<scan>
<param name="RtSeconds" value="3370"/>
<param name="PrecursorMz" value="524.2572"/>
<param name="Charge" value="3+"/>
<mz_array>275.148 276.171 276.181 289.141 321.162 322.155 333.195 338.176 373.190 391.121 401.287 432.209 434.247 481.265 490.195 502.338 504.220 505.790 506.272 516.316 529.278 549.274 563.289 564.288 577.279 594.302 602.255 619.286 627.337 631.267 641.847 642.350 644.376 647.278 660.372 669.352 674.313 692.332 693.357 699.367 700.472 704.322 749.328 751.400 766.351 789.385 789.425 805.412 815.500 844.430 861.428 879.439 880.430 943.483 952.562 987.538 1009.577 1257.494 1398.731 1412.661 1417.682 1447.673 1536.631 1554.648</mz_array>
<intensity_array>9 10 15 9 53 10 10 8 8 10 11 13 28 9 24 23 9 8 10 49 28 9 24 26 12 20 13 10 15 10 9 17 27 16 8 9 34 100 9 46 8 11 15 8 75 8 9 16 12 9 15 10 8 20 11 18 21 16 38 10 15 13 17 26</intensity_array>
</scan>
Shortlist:
* FKGFNDGLEELC(pam)K, 99%
Elemental formula: C70H107N17O22S; Precursor mass error: +0.0 ppm; Bonds covered: 8 of 12; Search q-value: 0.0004; Residues the ladder does not order: F1-K2, F4-N5, D6-G7, C12-K13
Assignments:
- 276.171: b2
- 289.141: b5-NH3²⁺
- 321.162: y2
- 333.195: b3
- 434.247: y3
- 563.289: y4
- 577.279: b5-NH3
- 594.302: b5
- 674.313: y5-H2O
- 692.332: y5
- 704.322: b12-NH3²⁺
- 749.328: b7-NH3
- 766.351: b7
- 805.412: y6
- 844.430: y7-H2O
- 861.428: b8-H2O
- 879.439: b8
Apparently also in the isolation window: ATDC(pam)VGHDVVTLLR (3+), giving y3 401.287, y4 502.338, y6 700.472, y7 815.500, y8 952.562, y9 1009.577

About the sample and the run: Sampled organism(s): Homo sapiens. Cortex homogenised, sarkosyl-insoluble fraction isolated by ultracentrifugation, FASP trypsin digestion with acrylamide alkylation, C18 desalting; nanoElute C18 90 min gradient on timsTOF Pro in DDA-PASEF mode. Recorded for this sample: material: cerebral cortex; clinical group: Alzheimer disease; extract: sarkosyl-insoluble fraction. The enzyme used for digestion was trypsin. Source instrument: timsTOF Pro.